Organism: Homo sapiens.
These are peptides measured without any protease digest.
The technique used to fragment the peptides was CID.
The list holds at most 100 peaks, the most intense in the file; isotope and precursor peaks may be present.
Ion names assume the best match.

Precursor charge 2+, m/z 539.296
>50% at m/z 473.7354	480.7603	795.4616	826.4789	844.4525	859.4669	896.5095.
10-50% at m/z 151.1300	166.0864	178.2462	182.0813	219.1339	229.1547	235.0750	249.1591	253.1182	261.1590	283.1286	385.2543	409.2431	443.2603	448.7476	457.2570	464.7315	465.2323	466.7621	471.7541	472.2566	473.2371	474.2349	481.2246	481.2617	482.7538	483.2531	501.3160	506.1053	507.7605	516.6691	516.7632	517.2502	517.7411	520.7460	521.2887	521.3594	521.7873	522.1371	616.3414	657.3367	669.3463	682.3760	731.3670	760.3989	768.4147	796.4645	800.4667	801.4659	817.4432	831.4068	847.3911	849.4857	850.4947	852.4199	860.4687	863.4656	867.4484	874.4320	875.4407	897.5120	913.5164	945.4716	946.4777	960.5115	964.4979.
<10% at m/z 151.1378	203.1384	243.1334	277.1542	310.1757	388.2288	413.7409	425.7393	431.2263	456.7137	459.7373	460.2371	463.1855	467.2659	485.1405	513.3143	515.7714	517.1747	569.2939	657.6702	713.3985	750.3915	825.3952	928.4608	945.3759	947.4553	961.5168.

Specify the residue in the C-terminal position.
Residue: tyrosine (Y).

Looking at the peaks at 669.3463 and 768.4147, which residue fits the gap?
The observed gap, 99.0684, agrees with the residue mass of valine (V), 99.0684.

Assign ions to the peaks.
182.0813 = y1 | 310.1757 = y2 | 409.2431 = y3 | 482.7538 = y8^2+ | 483.2531 = y8^2+ iso1 | 669.3463 = b6 | 768.4147 = b7 | 867.4484 = y7 | 896.5095 = b8 | 897.5120 = b8 iso1 | 964.4979 = y8

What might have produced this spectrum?
LPSEIEVKY (99%)

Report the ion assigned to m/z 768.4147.
Ion b7 is the peak at m/z 768.4147: the first 7 residues (LPSEIEV), charge 1+.

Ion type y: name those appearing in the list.
y1, y2, y3, y7 and y8.

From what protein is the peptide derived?
Anaphase-promoting complex subunit 7 (ANAPC7, Q9UJX3), residues 98 to 106.

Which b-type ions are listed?
b6, b7 and b8.